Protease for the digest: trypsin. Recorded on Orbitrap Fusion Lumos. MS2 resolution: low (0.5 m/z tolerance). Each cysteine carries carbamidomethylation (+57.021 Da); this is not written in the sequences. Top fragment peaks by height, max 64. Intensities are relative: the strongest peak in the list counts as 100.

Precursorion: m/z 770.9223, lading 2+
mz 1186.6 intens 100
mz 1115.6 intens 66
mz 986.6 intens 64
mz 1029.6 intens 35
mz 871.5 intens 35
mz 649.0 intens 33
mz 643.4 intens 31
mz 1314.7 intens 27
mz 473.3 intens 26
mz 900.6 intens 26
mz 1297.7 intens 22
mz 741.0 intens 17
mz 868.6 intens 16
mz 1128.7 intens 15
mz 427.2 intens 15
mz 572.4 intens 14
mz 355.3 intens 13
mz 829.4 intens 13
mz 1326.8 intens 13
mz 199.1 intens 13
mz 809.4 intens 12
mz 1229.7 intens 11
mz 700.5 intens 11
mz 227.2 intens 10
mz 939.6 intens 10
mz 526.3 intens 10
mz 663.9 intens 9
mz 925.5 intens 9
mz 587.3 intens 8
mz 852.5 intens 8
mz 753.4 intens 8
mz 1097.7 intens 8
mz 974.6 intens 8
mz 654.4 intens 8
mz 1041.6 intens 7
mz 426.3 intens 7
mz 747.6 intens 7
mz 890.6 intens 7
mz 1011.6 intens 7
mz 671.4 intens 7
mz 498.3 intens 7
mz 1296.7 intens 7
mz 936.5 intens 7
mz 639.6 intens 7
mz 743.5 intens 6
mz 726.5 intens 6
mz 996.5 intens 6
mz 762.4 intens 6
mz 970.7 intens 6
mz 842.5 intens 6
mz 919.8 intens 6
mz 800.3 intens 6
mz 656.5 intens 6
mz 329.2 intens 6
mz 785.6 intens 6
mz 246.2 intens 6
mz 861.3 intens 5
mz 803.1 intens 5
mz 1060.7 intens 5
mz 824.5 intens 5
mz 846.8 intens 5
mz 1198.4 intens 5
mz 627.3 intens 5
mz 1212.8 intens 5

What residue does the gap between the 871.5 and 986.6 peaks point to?
The spacing comes out at 115.1. That corresponds to aspartate (D), residue mass 115.0.

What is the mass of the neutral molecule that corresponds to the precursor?
The expression (m/z − 1.00728) × 2 evaluates to 1539.830 Da.

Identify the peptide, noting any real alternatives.
LLQAEDVEAVGLGAR, probability 99%

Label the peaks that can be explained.
y2 at 246.2, y5 at 473.3, y6 at 572.4, y7 at 643.4, y9 at 871.5, y10 at 986.6, y11 at 1115.6, y12 at 1186.6, y13 at 1314.7, b2 at 227.2, b3 at 355.3, b4 at 426.3, y13-H2O at 1296.7, y13-NH3 at 1297.7, y13-H2O 2+ at 649.0, a2 at 199.1, a11 or y11-H2O at 1097.7

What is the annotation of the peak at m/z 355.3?
At m/z 355.3 the ion is b3, which denotes the first 3 residues (LLQ), charge 1+.

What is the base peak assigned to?
The ion y12 accounts for m/z 1186.6: the last 12 residues (AEDVEAVGLGAR), charge 1+.